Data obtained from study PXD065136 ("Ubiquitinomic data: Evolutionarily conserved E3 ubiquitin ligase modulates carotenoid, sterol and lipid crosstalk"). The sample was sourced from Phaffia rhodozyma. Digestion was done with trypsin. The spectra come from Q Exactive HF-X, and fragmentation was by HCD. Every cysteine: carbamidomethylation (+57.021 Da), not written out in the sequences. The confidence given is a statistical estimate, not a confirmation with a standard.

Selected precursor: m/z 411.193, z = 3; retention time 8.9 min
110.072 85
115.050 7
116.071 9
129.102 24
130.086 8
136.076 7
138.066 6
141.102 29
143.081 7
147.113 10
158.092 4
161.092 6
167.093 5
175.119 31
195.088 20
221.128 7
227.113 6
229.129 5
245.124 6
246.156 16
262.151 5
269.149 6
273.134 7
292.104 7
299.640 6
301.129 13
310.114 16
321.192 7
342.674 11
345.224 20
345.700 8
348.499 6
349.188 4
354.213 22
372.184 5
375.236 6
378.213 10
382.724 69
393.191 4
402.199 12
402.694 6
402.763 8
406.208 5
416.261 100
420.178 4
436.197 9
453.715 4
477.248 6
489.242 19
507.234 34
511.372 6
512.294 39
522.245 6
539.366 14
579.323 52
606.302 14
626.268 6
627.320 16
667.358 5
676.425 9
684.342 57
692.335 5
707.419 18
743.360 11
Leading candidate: STHYHVACTR - 0.99
Modified residues: only the fixed ones; Calculated monoisotopic mass: 1230.5564 Da; Explained intensity: 23%; Bonds covered: 7 of 9; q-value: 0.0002; Source protein: DNA primase large subunit (A0A0F7SQY2); Residues: 429-438; Species: Phaffia rhodozyma
Peaks accounted for: y1 (175.119), y3 (436.197), y4 (507.234), y5 (606.302), y6 (743.360), y6++ (372.184), y7++ (453.715), y8++ (522.245), y8+++ (348.499), b5 (626.268), y1-NH3 (158.092), a2 (161.092), immonium H (110.072), immonium Y (136.076)